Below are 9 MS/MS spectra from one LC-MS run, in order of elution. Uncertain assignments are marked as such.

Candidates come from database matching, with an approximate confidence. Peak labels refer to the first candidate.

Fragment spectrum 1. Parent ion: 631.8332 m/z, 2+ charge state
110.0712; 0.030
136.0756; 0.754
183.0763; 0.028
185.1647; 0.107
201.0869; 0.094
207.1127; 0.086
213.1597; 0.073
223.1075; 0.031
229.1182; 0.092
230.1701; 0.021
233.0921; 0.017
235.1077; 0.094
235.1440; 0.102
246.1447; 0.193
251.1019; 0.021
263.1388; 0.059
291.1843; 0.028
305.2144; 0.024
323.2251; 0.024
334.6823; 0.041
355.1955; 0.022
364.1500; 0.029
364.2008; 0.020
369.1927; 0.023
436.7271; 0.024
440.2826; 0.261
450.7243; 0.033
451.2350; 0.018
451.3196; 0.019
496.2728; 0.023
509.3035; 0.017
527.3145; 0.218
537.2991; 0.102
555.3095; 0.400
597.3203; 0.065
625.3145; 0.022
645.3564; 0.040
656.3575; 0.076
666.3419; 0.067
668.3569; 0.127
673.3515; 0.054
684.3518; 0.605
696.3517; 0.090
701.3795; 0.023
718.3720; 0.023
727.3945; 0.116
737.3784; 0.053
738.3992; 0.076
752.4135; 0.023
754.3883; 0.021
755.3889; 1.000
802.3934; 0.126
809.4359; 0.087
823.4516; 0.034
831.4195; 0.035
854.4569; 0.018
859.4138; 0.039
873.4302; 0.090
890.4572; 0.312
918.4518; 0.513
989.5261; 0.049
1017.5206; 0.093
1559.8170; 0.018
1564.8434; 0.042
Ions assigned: [(246.14, "y2 +LN"), (555.31, "b2 +[TMTpro]-SY"), (684.35, "b3 +E"), (755.39, "b4 +A"), (918.45, "b5 +Y"), (1017.52, "b6 +V"), (229.12, "y2-NH3"), (537.30, "b2-H2O"), (666.34, "b3-H2O"), (737.38, "b4-H2O"), (527.31, "a2"), (656.36, "a3"), (727.39, "a4"), (890.46, "a5"), (989.53, "a6"), (183.08, "int. EA-H2O"), (185.16, "int. VL-CO"), (201.09, "int. EA"), (207.11, "int. AY-CO"), (213.16, "int. VL"), (235.11, "int. AY"), (235.14, "int. YV-CO"), (263.14, "int. YV"), (364.15, "int. YEA"), (136.08, "Y immonium"), (305.21, "tag ion")]
Sequence: [TMTpro]-SYEAYVLN, very likely, 95%
Mods: a TMTpro tag on the N-terminus; Mass error: +0.3 ppm; Share of listed intensity explained: 76%

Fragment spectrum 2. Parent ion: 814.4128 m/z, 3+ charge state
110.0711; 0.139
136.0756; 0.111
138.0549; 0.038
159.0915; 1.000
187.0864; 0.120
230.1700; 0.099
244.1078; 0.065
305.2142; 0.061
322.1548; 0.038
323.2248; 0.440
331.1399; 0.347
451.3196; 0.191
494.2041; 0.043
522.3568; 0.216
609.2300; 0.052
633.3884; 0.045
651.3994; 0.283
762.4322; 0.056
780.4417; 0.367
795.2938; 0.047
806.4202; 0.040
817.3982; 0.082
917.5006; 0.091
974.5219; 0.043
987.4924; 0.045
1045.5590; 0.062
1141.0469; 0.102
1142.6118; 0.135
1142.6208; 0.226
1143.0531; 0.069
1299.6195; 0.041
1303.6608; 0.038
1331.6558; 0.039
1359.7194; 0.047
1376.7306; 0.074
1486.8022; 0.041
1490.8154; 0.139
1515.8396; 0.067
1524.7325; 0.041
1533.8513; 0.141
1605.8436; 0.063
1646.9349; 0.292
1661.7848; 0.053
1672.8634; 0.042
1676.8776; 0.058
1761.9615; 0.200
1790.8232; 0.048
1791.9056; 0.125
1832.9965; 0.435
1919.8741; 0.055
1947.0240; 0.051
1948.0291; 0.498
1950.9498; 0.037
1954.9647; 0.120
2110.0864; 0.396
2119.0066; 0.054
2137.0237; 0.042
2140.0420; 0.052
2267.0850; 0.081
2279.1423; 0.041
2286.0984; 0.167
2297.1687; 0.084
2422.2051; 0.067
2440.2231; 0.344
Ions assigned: [(451.32, "y1 +K[TMTpro]"), (522.36, "y2 +A"), (651.40, "y3 +E"), (780.44, "y4 +E"), (917.50, "y5 +H"), (974.52, "y6 +G"), (1045.56, "y7 +A"), (1142.61, "y8 +P"), (1299.62, "b9"), (1524.73, "b12 +PAG"), (1661.78, "b13 +H"), (1790.82, "b14 +E"), (1919.87, "b15 +E"), (633.39, "y3-H2O"), (762.43, "y4-H2O"), (110.07, "H immonium"), (136.08, "Y immonium"), (159.09, "W immonium"), (305.21, "tag ion")]
Sequence: [TMTpro]-SGWYDADLSPAGHEEAK[TMTpro], near certain, 99%
Mods: a TMTpro tag on the N-terminus and a TMTpro tag on K17; Mass error: +0.4 ppm; Share of listed intensity explained: 35%

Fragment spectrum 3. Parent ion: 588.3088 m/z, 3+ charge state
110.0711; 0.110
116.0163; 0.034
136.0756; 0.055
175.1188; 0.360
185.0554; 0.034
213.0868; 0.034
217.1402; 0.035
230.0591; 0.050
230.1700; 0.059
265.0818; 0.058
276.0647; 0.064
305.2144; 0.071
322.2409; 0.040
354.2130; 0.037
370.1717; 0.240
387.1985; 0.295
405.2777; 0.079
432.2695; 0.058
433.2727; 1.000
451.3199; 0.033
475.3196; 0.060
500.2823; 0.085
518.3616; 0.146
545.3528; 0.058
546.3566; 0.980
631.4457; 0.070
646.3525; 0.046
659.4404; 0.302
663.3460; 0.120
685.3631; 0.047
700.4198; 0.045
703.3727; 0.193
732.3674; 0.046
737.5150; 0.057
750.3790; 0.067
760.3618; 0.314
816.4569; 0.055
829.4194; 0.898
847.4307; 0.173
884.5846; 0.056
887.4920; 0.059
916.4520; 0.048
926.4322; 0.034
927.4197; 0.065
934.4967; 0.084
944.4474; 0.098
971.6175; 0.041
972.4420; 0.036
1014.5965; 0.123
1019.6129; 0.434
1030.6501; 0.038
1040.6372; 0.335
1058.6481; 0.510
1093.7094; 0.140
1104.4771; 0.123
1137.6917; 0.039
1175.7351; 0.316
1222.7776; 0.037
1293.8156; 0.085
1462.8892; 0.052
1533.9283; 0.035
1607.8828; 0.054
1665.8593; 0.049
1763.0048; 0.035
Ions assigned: [(175.12, "y1 +R"), (387.20, "y3 +PD"), (500.28, "y4 +I"), (663.35, "y5 +Y"), (732.37, "y6 +S[Dehydrated]"), (829.42, "y7 +P"), (944.45, "y8 +D"), (1104.48, "y9 +C[Carbamidomethyl]"), (433.27, "b1 +[TMTpro]-Q"), (546.36, "b2 +L"), (659.44, "b3 +I"), (934.50, "b5 +C[Carbamidomethyl]D"), (370.17, "y3-NH3"), (926.43, "y8-H2O"), (927.42, "y8-NH3"), (405.28, "a1"), (518.36, "a2"), (631.45, "a3"), (213.09, "int. DP"), (276.06, "int. C[Carbamidomethyl]D"), (136.08, "Y immonium"), (305.21, "tag ion")]
Sequence: [TMTpro]-QLIC[Carbamidomethyl]DPS[Dehydrated]YIPDR, likely, 70%; [TMTpro]-QLIC[Carbamidomethyl]D[Dehydrated]PSYIPDR, long shot, 5%; none of these, long shot, 25%

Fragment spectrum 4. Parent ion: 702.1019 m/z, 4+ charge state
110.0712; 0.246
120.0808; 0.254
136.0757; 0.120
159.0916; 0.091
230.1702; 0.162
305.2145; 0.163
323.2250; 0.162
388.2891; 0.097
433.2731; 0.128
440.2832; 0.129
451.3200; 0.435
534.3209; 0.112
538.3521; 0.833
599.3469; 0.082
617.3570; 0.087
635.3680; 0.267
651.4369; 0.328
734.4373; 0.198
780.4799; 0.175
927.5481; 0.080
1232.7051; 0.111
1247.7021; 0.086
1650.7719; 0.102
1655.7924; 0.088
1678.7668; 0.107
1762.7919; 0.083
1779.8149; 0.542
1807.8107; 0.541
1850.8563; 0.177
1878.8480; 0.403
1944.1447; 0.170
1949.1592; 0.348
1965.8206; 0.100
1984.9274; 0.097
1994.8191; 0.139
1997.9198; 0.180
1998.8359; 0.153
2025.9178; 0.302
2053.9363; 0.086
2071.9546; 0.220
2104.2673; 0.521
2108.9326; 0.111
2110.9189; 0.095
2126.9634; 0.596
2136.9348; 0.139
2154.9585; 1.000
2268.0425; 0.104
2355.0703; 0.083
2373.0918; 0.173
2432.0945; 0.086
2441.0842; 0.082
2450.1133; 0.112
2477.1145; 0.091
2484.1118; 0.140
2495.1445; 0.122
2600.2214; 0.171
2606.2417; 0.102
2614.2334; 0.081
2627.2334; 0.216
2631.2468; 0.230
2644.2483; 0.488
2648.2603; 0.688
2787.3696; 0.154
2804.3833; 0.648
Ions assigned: [(451.32, "y1 +K[TMTpro]"), (538.35, "y2 +S"), (651.44, "y3 +I"), (780.48, "y4 +E"), (927.55, "y5 +F"), (1655.79, "y11"), (1984.93, "y14 +NSQ"), (2071.95, "y15 +S"), (433.27, "b1 +[TMTpro]-Q"), (534.32, "b2 +T"), (635.37, "b3 +T"), (734.44, "b4 +V"), (1807.81, "b13"), (1878.85, "b14 +A"), (2025.92, "b15 +F"), (2154.96, "b16 +E"), (2268.04, "b17 +I"), (2355.07, "b18 +S"), (2053.94, "y15-H2O"), (617.36, "b3-H2O"), (2136.93, "b16-H2O"), (1779.81, "a13"), (1850.86, "a14"), (1997.92, "a15"), (2126.96, "a16"), (120.08, "F immonium"), (136.08, "Y immonium"), (305.21, "tag ion")]
Sequence: [TMTpro]-QTTVSNSQQAYQEAFEISK[TMTpro] plus a calcium ion in place of two protons (+37.947 Da), site not determined, very likely, 90%

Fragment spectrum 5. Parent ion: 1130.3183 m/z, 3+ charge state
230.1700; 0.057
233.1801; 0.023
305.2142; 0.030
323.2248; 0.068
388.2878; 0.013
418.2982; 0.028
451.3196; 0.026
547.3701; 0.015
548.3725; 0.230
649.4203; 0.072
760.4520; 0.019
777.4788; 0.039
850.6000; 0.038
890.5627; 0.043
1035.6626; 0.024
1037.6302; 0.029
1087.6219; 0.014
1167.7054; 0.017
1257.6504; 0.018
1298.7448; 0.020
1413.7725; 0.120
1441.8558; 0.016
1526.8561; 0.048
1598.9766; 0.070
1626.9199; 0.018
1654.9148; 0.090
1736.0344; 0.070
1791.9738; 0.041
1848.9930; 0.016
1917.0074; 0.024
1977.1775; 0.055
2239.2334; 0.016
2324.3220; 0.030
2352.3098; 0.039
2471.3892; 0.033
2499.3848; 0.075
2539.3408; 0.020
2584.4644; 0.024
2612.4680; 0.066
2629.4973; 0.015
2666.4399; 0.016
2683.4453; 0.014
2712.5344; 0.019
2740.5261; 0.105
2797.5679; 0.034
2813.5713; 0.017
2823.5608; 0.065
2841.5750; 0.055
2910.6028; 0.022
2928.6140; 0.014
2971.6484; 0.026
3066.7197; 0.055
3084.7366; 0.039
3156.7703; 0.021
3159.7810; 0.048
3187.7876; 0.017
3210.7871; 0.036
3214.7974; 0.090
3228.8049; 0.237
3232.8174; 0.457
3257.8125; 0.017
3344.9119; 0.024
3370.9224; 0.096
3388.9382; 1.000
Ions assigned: none
Sequence: unassigned

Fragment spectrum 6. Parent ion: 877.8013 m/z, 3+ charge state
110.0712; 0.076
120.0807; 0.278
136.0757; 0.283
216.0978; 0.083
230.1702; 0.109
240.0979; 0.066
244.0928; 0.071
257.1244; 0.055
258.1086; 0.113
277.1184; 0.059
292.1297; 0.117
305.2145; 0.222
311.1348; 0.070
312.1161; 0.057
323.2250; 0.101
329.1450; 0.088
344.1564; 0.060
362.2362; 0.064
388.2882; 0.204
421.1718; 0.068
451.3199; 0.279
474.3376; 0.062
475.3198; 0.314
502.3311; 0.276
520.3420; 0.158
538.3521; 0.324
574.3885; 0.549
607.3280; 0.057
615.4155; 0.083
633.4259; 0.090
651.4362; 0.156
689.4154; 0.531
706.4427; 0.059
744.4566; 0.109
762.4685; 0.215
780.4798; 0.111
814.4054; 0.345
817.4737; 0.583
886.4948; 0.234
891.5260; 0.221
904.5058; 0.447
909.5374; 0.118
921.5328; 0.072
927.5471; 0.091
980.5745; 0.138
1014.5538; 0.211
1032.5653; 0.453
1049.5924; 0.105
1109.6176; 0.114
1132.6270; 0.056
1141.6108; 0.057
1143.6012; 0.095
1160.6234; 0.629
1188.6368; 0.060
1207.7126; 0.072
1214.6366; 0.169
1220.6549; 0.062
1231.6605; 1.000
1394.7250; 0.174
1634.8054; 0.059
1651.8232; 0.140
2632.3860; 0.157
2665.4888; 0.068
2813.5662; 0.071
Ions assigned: [(451.32, "y1 +K[TMTpro]"), (538.35, "y2 +S"), (651.44, "y3 +I"), (762.47, "y4 +E[Dehydrated]"), (909.54, "y5 +F"), (980.57, "y6 +A"), (1109.62, "y7 +E"), (362.24, "b1 +[TMTpro]-G"), (475.32, "b2 +I"), (574.39, "b3 +V"), (689.42, "b4 +D"), (817.47, "b5 +Q"), (904.51, "b6 +S"), (1032.57, "b7 +Q"), (1160.62, "b8 +Q"), (1231.66, "b9 +A"), (1394.73, "b10 +Y"), (1651.82, "b12 +QE"), (520.34, "y2-H2O"), (633.43, "y3-H2O"), (744.46, "y4-H2O"), (891.53, "y5-H2O"), (1220.65, "y8-NH3"), (886.49, "b6-H2O"), (1014.55, "b7-H2O"), (1143.60, "b8-NH3"), (1214.64, "b9-NH3"), (1634.81, "b12-NH3"), (1132.63, "a8"), (216.10, "int. QS"), (240.10, "int. QE-H2O"), (244.09, "int. DQ"), (257.12, "int. QQ"), (258.11, "int. QE"), (292.13, "int. YQ"), (311.13, "int. QEA-H2O"), (329.15, "int. QEA"), (344.16, "int. QSQ"), (421.17, "int. YQE"), (120.08, "F immonium"), (136.08, "Y immonium"), (305.21, "tag ion")]
Sequence: [TMTpro]-GIVDQSQQAYQEAFE[Dehydrated]ISK[TMTpro], toss-up, 55%; [TMTpro]-GIVDQSQQAYQEAFEIS[Dehydrated]K[TMTpro], long shot, 35%

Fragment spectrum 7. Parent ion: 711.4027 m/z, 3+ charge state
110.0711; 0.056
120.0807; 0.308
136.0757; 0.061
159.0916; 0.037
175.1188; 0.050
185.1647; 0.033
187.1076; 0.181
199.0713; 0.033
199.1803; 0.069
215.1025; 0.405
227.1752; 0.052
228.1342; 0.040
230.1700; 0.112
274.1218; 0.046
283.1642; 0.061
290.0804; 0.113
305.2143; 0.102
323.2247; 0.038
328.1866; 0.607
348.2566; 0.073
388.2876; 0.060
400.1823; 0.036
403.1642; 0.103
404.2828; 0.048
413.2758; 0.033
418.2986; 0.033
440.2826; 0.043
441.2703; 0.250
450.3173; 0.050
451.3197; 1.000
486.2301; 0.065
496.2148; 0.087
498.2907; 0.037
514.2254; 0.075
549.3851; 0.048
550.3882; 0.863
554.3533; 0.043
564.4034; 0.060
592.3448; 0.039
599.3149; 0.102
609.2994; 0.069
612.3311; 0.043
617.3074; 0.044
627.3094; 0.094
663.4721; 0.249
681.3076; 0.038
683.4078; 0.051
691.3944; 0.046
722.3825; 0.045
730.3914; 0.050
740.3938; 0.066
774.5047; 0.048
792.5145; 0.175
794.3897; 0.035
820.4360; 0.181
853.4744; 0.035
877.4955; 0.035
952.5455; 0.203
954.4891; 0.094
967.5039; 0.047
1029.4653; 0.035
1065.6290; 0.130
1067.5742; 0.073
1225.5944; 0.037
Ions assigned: [(451.32, "y1 +K[TMTpro]"), (550.39, "y2 +V"), (663.47, "y3 +I"), (792.51, "y4 +E"), (952.55, "y5 +C[Carbamidomethyl]"), (1065.63, "y6 +L"), (215.10, "b2 +DV"), (328.19, "b3 +L"), (441.27, "b4 +I"), (554.35, "b5 +L"), (954.49, "b11"), (1067.57, "b12 +I"), (774.50, "y4-H2O"), (187.11, "a2"), (413.28, "a4"), (199.18, "int. LI-CO"), (227.18, "int. LI"), (228.13, "int. LGG"), (274.12, "int. LC[Carbamidomethyl]"), (290.08, "int. C[Carbamidomethyl]E"), (403.16, "int. LC[Carbamidomethyl]E"), (305.21, "tag ion")]
Sequence: DVLILGGGDGGILC[Carbamidomethyl]EIVK[TMTpro], near certain, 99%
Mods: carbamidomethylation on C14 and a TMTpro tag on K18; Mass error: -1.0 ppm; Share of listed intensity explained: 65%

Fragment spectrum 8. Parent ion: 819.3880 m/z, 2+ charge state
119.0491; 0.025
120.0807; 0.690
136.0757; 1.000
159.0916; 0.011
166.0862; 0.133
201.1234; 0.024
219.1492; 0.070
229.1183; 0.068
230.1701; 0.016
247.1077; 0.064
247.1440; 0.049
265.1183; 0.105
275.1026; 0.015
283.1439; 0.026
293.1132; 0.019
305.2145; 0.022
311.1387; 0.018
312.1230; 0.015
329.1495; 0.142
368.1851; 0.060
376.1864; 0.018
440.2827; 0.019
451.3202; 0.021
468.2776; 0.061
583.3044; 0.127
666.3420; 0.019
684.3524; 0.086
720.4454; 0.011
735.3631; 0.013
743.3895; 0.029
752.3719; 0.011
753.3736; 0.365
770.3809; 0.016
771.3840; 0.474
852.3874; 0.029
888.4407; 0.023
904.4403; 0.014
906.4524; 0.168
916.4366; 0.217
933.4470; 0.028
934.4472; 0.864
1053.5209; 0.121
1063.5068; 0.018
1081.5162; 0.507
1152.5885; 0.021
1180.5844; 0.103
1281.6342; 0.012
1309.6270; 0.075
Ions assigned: [(166.09, "y1 +F"), (329.15, "y2 +Y"), (468.28, "b1 +[TMTpro]-Y"), (583.30, "b2 +D"), (684.35, "b3 +T"), (771.38, "b4 +S"), (934.45, "b5 +Y"), (1081.52, "b6 +F"), (1180.58, "b7 +V"), (1309.63, "b8 +E"), (311.14, "y2-H2O"), (666.34, "b3-H2O"), (753.37, "b4-H2O"), (916.44, "b5-H2O"), (1063.51, "b6-H2O"), (440.28, "a1"), (743.39, "a4"), (906.45, "a5"), (1053.52, "a6"), (1152.59, "a7"), (1281.63, "a8"), (201.12, "int. VE-CO"), (219.15, "int. FV-CO"), (229.12, "int. VE"), (247.14, "int. FV"), (265.12, "int. EY-CO"), (275.10, "int. EY-H2O"), (293.11, "int. EY"), (376.19, "int. FVE"), (120.08, "F immonium"), (136.08, "Y immonium"), (305.21, "tag ion")]
Sequence: [TMTpro]-YDTSYFVEYF, near certain, 99%
Mods: a TMTpro tag on the N-terminus; Mass error: -0.4 ppm; Share of listed intensity explained: 94%

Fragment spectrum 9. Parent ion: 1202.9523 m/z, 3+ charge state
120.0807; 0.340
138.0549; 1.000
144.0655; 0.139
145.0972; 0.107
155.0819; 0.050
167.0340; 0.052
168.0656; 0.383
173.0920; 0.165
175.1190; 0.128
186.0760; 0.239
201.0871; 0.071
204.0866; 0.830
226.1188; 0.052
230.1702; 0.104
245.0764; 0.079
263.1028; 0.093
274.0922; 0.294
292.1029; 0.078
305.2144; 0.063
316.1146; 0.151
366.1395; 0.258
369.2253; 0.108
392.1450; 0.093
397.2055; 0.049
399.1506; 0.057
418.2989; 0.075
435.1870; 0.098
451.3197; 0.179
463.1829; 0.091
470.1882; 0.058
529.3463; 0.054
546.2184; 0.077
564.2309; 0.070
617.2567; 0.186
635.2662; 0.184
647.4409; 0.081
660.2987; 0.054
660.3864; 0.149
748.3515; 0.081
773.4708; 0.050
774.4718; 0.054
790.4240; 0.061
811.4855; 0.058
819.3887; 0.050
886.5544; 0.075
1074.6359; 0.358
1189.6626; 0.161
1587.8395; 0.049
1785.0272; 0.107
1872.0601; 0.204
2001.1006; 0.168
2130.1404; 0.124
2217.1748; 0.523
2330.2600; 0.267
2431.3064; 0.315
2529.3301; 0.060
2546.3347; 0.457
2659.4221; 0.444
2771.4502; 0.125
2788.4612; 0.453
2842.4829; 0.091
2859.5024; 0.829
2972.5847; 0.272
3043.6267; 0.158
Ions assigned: [(175.12, "y1 +R"), (529.35, "y4 +QLL"), (660.39, "y5 +M"), (773.47, "y6 +I"), (886.55, "y7 +L"), (1074.64, "y9 +ST"), (1189.66, "y10 +D"), (811.49, "y11++ +K[TMTpro]"), (1785.03, "y12 +Y"), (1872.06, "y13 +S"), (2001.10, "y14 +E"), (2130.14, "y15 +E"), (2217.17, "y16 +S"), (2330.26, "y17 +L"), (2431.31, "y18 +T"), (2546.33, "y19 +D"), (2659.42, "y20 +L"), (2788.46, "y21 +E"), (2859.50, "y22 +A"), (2972.58, "y23 +I"), (3043.63, "y24 +A"), (173.09, "b2 +TA"), (435.19, "b4 +FD"), (564.23, "b5 +E"), (635.27, "b6 +A"), (748.35, "b7 +I"), (819.39, "b8 +A"), (2529.33, "y19-NH3"), (2771.45, "y21-NH3"), (2842.48, "y22-NH3"), (155.08, "b2-H2O"), (546.22, "b5-H2O"), (617.26, "b6-H2O"), (145.10, "a2"), (201.09, "int. EA"), (245.08, "int. DE"), (263.10, "int. FD"), (316.11, "int. DEA"), (392.15, "int. FDE"), (463.18, "int. AFDE"), (120.08, "F immonium"), (305.21, "tag ion")]
Sequence: TAFDEAIAELDTLSEESYK[TMTpro]DSTLIMQLLR, near certain, 99%
Mods: a TMTpro tag on K19; Mass error: +0.1 ppm; Share of listed intensity explained: 64%

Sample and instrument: Organism(s): Rattus norvegicus. The sample: material: hippocampus; time: young adult (8 weeks old at start); tmt mix: ethanol gavage and water gavage rats; fraction: 22. Digestion was done with trypsin. Which instrument? Q Exactive HF.